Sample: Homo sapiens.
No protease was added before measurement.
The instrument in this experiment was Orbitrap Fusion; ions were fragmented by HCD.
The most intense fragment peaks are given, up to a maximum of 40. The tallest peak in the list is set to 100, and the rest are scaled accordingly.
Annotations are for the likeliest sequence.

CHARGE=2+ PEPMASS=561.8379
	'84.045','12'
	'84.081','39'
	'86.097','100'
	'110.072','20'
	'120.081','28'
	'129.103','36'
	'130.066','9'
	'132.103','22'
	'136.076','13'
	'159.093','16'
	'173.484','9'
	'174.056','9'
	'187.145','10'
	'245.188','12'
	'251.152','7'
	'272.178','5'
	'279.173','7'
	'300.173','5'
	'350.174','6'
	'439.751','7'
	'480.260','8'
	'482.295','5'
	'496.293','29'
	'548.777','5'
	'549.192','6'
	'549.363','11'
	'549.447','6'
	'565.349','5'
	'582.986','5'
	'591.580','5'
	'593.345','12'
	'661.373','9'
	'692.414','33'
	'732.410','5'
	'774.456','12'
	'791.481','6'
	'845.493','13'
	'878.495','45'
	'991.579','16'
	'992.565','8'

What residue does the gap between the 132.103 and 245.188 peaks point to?
The difference is 113.085, which corresponds to leucine or isoleucine (L/I), residue mass 113.084.

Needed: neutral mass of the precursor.
Applying (m/z − 1.00728) × 2 yields 1121.661 Da.

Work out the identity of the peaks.
84.05 → imm(Q-NH3)
86.10 → imm(L/I)
110.07 → imm(H)
132.10 → y_1
159.09 → imm(W)
187.15 → a_2
245.19 → y_2
251.15 → int HL
272.18 → int WI-CO
300.17 → int WI
439.75 → b_7^2
480.26 → b_4
496.29 → b_8^2
565.35 → a_5
593.35 → b_5
692.41 → b_6
878.50 → b_7
991.58 → b_8

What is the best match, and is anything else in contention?
TLQHLVWIL
P(correct): 99%
Next best: none